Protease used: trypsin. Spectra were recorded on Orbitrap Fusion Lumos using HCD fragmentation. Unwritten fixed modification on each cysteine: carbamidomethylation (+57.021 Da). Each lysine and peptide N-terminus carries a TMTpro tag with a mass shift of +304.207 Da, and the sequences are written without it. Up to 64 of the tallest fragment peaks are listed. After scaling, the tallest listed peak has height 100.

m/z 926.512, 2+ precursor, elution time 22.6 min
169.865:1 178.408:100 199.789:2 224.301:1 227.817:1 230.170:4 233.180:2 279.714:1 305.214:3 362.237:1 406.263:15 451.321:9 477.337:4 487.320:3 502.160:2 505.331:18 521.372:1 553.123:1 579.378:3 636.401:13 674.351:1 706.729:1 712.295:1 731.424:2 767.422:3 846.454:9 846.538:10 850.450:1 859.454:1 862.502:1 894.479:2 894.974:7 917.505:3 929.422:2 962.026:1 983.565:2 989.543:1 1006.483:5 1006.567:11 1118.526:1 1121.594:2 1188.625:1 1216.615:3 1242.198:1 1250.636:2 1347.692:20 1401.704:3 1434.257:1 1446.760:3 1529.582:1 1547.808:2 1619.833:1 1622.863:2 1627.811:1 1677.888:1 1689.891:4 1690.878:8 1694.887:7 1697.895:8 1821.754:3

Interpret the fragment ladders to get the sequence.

A precursor at m/z 926.512 with charge 2+ means a neutral mass of 1851.009 Da.

Stepping through the y ions from the C-terminus, beginning from water plus a proton (19.018):
y1 451.321: +432.303 = K(+304.21)
y2 579.378: +128.057 = Q
y3 636.401: +57.023 = G
y5 846.538: +210.137 = possibly L/I + P
y6 1006.567: +160.029 = C(+57.02)
y7 1121.594: +115.027 = D
y8 1250.636: +129.042 = E
y9 1347.692: +97.056 = P
y10 1446.760: +99.068 = V
Beyond the last y ion, up to the whole peptide (MH+): 405.26 = T with the terminal +304.21

From the N-terminus, the b series, with one proton (1.007) as its origin:
b1 406.263: +405.256 = T with the terminal +304.21
b2 505.331: +99.068 = V
b4 731.424: +226.093 = possibly E + P
b5 846.454: +115.030 = D
b6 1006.483: +160.029 = C(+57.02)
b8 1216.615: +210.132 = possibly L/I + P
b10 1401.704: +185.089 = possibly A + N, or G + Q
Mass difference, last b ion to MH+ minus H2O: 432.30 = K(+304.21)

Combined: TVPEDC[gap 210.132]GQK. These steps give only the mass of each gap.

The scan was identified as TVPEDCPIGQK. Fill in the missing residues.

PI weighs 210.137, for the gap of 210.132.
Whole peptide: calculated 1851.006 Da, measured 1851.009.

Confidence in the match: secure
Assigned peaks: 305.214 is intact tag, 406.263 is b1, 451.321 is y1, 477.337 is a2, 487.320 is b2-H2O, 502.160 is internal-PEDC, 505.331 is b2, 579.378 is y2, 636.401 is y3, 674.351 is y9++, 712.295 is internal-PEDCPI, 731.424 is b4, 846.454 is b5, 846.538 is y5, 917.505 is precursor-H2O++, 989.543 is y6-NH3, 1006.483 is b6, 1006.567 is y6, 1121.594 is y7, 1188.625 is a8, 1216.615 is b8, 1250.636 is y8, 1347.692 is y9, 1401.704 is b10, 1446.760 is y10